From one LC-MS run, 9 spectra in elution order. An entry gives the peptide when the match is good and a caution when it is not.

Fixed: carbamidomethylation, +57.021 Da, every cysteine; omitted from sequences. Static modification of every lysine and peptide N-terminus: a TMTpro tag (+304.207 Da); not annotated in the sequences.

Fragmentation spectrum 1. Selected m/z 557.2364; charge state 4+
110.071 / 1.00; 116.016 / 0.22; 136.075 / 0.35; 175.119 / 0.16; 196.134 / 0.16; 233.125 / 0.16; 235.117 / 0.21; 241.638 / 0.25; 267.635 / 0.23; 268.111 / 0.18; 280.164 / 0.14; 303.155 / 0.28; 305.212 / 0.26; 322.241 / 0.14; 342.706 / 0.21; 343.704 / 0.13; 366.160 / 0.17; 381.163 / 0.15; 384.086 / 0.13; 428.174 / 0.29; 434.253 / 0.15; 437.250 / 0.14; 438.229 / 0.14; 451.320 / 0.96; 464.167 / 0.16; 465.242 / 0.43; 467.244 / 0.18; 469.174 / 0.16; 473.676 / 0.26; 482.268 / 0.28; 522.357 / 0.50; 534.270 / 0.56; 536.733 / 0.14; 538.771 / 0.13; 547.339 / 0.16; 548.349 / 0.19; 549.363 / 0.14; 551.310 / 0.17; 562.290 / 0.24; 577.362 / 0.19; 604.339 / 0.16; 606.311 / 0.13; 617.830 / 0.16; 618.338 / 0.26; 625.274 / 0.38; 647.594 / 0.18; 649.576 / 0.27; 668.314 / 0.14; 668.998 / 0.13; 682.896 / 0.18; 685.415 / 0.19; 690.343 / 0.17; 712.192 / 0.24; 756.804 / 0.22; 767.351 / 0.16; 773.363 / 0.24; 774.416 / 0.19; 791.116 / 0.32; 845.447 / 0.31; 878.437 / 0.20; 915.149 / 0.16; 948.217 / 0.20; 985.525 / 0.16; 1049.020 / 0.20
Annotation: none
Best hit: unidentified
Measured neutral mass: 2224.916 Da

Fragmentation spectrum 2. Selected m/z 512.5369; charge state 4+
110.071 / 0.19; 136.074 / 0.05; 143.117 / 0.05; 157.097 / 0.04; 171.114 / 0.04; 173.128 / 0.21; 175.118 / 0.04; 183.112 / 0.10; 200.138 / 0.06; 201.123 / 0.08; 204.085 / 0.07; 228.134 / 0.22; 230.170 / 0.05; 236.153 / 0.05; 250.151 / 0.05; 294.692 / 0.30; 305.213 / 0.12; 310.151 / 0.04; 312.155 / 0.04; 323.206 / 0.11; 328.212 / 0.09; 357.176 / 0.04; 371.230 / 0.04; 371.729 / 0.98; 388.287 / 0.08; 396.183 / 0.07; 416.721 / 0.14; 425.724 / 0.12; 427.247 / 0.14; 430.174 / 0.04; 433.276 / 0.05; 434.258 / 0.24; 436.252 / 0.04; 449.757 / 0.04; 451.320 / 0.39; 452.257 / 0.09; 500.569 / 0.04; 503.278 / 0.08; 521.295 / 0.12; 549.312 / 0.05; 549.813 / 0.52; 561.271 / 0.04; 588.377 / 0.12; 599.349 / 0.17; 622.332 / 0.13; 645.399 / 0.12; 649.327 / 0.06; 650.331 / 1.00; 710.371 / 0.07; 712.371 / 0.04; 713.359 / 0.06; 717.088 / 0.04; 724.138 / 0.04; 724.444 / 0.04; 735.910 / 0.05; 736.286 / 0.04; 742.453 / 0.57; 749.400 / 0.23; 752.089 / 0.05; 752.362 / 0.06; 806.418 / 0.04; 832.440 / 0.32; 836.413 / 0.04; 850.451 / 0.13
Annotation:
imm H: 110.071
internal GL-CO: 143.117
internal VG: 157.097
internal GL: 171.114
internal VT-CO: 173.128
internal VT-H2O: 183.112
internal VT: 201.123
internal GGL: 228.134
y2^2: 294.692
whole tag: 305.213
y3^2: 323.206
internal GGLE: 357.176
y4^2: 371.729
y5-H2O^2: 427.247
b1: 434.258
y5^2: 436.252
y1: 451.320
b2-H2O: 503.278
b2: 521.295
y8^2: 549.813
y2: 588.377
y9^2: 599.349
a3: 622.332
y3: 645.399
b3: 650.331
y4-H2O: 724.444
y4: 742.453
b4: 749.400
b5-H2O: 832.440
b5: 850.451
Best hit: ESEVTVGGLEPGHK [0.99]
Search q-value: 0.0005
Taxon: Homo sapiens
Measured neutral mass: 2046.118 Da

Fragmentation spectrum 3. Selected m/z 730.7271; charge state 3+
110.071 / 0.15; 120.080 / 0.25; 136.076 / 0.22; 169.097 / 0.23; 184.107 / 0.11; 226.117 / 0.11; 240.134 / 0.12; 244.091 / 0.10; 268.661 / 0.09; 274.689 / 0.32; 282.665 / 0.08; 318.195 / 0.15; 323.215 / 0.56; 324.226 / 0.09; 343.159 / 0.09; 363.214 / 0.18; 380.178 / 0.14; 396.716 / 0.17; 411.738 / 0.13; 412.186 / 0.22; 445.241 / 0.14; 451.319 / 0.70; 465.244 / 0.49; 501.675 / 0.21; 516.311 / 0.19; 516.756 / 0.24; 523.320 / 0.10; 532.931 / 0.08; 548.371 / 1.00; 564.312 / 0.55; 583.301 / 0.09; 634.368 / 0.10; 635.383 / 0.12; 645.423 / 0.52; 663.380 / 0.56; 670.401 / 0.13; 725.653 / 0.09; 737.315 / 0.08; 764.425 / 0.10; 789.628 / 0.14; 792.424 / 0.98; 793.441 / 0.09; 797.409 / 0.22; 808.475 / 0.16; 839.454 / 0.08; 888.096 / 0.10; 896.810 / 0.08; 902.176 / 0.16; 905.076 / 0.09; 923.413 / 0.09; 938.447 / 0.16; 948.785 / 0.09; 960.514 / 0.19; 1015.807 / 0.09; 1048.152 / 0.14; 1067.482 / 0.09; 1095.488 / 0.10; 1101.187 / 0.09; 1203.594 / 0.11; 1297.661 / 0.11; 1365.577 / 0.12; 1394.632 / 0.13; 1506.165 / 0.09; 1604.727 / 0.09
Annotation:
internal PA: 169.097
internal PAA: 240.134
internal AGD: 244.091
y2^2: 274.689
y3^2: 323.215
internal LDN: 343.159
y1: 451.319
b1: 465.244
y2: 548.371
b2: 564.312
a3: 635.383
y3: 645.423
b3: 663.380
a4: 764.425
b4: 792.424
b6: 960.514
b9: 1203.594
Best hit: CVVEPAAGDLDNPPK [0.99]
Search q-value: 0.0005
Taxon: Homo sapiens
Measured neutral mass: 2189.159 Da

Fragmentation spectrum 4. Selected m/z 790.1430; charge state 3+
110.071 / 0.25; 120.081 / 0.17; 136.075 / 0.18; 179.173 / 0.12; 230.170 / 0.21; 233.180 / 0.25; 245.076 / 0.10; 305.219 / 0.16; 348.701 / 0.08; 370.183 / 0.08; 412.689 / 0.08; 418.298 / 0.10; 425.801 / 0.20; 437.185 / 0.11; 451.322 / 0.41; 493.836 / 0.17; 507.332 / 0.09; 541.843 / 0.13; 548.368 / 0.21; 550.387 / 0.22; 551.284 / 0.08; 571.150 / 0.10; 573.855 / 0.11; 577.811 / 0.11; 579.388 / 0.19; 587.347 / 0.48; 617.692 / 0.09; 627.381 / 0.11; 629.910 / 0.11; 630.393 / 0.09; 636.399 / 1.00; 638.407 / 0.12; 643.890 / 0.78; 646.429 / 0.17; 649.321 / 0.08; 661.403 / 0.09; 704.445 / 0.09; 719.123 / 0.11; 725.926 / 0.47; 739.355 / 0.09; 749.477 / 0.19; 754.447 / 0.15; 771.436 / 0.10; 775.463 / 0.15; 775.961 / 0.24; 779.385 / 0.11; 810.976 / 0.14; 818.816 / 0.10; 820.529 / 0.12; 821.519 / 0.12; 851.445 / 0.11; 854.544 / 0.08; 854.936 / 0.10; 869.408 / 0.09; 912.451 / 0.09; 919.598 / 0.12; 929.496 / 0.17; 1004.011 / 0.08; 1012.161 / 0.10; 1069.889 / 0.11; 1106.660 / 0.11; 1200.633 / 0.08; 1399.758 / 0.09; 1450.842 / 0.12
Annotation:
imm Y: 136.075
b2^2: 425.801
internal LYC: 437.185
y1: 451.322
b3^2: 507.332
y2: 579.388
b4^2: 587.347
y3: 636.399
b5^2: 643.890
y4: 749.477
y5: 820.529
y6: 919.598
Best hit: KLYCIYVAIGQK [0.98]
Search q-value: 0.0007
Taxon: Homo sapiens
Measured neutral mass: 2367.407 Da

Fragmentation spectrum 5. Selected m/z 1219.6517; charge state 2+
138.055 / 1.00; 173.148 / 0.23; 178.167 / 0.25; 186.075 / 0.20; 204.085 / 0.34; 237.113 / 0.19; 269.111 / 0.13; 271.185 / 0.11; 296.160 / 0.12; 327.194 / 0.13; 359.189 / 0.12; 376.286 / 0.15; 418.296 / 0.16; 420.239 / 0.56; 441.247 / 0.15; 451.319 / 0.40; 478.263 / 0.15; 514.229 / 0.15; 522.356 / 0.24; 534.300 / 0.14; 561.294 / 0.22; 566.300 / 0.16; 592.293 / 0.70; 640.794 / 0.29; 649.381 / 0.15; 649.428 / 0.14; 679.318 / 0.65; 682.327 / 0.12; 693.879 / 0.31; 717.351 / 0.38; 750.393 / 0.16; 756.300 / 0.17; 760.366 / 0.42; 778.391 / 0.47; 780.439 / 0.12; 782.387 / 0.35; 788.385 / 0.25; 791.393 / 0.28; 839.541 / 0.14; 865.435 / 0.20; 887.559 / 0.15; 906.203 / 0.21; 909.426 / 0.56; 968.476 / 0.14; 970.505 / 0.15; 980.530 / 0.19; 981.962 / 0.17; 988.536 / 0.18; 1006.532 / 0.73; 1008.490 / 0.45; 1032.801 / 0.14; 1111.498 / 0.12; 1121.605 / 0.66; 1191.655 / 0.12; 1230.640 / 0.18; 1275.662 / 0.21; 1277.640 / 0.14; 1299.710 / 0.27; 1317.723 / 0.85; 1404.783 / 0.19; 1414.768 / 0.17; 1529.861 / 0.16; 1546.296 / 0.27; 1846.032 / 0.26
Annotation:
b1: 420.239
y1: 451.319
y2: 522.356
b3: 592.293
b4: 679.318
a5: 750.393
b5-H2O: 760.366
b5: 778.391
y4: 780.439
b6: 909.426
y6-H2O: 988.536
y6: 1006.532
b7: 1008.490
y9-H2O: 1299.710
y9: 1317.723
b11-H2O: 1414.768
y11: 1529.861
Best hit: DGDSVMVLPTIPEEEAK [0.99]
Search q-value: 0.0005
Taxon: Homo sapiens
Measured neutral mass: 2437.289 Da

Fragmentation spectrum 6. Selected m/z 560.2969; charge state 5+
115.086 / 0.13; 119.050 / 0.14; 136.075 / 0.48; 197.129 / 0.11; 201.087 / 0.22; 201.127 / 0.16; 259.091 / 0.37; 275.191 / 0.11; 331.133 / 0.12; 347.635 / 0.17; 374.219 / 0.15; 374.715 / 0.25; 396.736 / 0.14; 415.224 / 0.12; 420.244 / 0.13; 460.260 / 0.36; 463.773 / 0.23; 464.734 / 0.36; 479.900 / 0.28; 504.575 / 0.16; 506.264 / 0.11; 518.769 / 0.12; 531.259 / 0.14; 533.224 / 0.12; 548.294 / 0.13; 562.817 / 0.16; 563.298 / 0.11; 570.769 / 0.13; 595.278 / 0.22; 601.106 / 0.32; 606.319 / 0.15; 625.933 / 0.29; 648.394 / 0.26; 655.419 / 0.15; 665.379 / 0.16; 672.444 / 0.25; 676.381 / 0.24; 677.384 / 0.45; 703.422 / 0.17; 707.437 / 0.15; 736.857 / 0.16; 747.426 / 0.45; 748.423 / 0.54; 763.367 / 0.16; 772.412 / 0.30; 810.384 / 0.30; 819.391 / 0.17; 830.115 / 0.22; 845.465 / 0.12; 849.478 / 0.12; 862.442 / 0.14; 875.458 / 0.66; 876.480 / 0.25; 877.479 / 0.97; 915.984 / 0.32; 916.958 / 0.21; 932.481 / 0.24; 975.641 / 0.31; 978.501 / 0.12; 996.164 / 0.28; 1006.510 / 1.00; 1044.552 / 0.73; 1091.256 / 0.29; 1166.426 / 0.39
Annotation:
imm Y: 136.075
b1: 420.244
b5^2: 464.734
b7^2: 595.278
b11-H2O^2: 810.384
b11^2: 819.391
b13^2: 932.481
Best hit: DLHEEM[+15.9949]NYITAIIEEQPK [0.90]
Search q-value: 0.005
Taxon: Homo sapiens
Measured neutral mass: 2796.448 Da

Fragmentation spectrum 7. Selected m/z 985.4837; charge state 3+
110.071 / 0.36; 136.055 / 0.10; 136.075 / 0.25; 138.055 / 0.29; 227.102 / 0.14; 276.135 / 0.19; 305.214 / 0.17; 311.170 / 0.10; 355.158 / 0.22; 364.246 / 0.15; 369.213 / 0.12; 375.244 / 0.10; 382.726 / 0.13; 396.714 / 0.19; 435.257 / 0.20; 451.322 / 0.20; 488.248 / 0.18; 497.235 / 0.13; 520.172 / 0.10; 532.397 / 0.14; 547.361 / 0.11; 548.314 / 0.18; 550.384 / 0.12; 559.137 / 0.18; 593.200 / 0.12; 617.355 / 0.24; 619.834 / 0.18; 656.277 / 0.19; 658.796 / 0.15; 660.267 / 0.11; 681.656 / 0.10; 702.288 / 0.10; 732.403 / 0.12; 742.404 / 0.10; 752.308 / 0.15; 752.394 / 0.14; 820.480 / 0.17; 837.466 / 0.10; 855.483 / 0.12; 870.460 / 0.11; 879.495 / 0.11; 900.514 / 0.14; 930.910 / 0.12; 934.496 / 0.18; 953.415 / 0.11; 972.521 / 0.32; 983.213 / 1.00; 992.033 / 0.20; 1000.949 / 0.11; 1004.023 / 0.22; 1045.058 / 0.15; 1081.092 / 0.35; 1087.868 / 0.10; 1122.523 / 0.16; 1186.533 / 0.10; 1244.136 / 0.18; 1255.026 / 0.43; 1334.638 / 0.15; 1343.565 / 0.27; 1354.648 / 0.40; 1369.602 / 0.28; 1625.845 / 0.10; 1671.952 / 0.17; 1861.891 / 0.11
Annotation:
imm Y: 136.075
whole tag: 305.214
y1: 451.322
y2: 550.384
y5-H2O: 837.466
y5: 855.483
b8: 1343.565
Best hit: NEYDDLCEPEQFGVVMSSVK [0.60]
Measured neutral mass: 2953.429 Da

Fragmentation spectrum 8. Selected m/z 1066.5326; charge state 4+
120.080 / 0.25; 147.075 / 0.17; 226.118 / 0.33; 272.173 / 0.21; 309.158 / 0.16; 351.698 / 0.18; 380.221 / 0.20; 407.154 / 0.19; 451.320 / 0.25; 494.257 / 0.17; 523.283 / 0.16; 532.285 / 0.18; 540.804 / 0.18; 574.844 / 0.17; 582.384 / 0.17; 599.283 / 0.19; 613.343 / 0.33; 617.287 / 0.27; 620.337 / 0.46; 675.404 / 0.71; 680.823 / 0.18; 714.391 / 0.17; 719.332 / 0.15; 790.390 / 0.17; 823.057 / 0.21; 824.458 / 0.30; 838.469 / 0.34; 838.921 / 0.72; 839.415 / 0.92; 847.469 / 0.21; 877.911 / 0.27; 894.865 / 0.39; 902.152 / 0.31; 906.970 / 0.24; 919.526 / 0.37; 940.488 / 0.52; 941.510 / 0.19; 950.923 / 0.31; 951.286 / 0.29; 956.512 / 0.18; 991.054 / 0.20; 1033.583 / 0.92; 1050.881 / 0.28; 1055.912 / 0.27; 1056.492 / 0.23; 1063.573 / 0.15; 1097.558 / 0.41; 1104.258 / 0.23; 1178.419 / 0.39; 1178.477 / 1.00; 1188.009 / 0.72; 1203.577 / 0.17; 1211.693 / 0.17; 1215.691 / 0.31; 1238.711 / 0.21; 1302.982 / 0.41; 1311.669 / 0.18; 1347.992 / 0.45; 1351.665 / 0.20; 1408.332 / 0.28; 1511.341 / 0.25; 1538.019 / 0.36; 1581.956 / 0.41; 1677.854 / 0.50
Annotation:
imm F: 120.080
y2: 272.173
y5: 613.343
b4: 675.404
y6: 714.391
y15^2: 790.390
y16^2: 838.921
y16^2 13C: 839.415
y8: 940.488
b8: 1063.573
Best hit: GLAEPGSFLDYPSTEPQPGPELPPGDGALEPETPMLPR [0.60]
Measured neutral mass: 4262.101 Da

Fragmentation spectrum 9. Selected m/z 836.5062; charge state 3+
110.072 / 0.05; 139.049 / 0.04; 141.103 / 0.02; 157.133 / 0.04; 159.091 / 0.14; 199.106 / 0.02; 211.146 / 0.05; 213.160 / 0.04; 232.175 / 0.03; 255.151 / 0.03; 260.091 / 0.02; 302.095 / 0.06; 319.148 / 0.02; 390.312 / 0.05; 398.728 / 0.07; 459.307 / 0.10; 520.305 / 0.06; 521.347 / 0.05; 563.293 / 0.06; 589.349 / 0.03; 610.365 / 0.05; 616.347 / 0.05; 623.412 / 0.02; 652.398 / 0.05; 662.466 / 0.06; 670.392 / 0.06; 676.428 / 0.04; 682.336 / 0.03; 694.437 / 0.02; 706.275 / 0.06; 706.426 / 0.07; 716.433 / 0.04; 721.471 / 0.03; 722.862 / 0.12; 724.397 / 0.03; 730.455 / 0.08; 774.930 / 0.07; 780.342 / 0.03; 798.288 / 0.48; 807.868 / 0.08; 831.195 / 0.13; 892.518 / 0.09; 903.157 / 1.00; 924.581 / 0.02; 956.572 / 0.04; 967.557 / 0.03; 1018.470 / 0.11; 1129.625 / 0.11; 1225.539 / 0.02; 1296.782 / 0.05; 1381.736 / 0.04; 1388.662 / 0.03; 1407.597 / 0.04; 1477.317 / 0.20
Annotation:
b3: 520.305
y3: 623.412
y4-H2O: 676.428
y4: 694.437
b5: 730.455
y6: 956.572
b8-H2O: 967.557
y10: 1296.782
Best hit: GASPIGPTLLAGLVVYATAK [0.90]
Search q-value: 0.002
Taxon: Homo sapiens
Measured neutral mass: 2506.497 Da

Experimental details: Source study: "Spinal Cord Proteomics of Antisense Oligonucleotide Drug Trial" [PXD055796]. The sample was taken from Homo sapiens. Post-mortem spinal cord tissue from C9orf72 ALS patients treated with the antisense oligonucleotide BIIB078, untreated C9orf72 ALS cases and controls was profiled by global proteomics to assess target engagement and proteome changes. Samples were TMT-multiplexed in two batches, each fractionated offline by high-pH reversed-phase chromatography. Recorded for this sample: run type: fraction series; material: spinal cord tissue; extract: high-pH reversed-phase peptide fraction; fraction: 60. The enzyme used for digestion was trypsin. Instrument = Orbitrap Astral; fragmentation = HCD.